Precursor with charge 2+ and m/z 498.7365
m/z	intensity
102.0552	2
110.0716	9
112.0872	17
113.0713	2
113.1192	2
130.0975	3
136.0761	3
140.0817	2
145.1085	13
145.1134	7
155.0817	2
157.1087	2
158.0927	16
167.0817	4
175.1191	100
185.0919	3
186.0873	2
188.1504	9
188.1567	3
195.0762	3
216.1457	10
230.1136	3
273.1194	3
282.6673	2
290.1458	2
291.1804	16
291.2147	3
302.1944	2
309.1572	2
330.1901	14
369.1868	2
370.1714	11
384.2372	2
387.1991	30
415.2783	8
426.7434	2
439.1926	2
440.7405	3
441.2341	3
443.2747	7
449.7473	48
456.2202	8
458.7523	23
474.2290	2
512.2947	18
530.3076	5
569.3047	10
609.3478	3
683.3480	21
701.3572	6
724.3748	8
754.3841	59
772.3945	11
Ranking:
1) [+144.1021]-ANLS[+79.9663]PDR (confidence 99%)
PTMs: an iTRAQ 4-plex tag on the N-terminus and phosphorylation on S4; Formula: C35[13C]3H66N12[15N]O16P; Mass error: +2.5 ppm; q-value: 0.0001; Taxon: Mus musculus; Residues whose order the peaks leave open: none
Peak assignments:
ion	m/z
y1	175.1191
y2	290.1458
y3	387.1991
b1	216.1457
b2	330.1901
b3	443.2747
y1-H2O	157.1087
y1-NH3	158.0927
y2-NH3	273.1194
y3-H2O	369.1868
y3-NH3	370.1714
y4-H3PO4	456.2202
y5-H3PO4	569.3047
y6-H3PO4	683.3480
b4-H3PO4	512.2947
b5-H3PO4	609.3478
b6-H3PO4	724.3748
a1	188.1504
a2	302.1944
a3	415.2783
parent-H3PO4++	449.7473
imm R-NH3	112.0872
cleaved tag	145.1085

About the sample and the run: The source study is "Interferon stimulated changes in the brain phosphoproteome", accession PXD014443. The origin of the sample is Mus musculus. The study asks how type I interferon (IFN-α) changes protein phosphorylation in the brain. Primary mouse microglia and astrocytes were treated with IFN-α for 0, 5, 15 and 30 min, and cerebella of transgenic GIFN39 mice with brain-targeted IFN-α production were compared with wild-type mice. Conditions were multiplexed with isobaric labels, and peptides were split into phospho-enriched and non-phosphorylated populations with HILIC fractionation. Sample details: material: primary astrocytes; extract: singly phosphorylated peptides; fraction: 2. enzyme=trypsin. Note that the instrument was Q Exactive.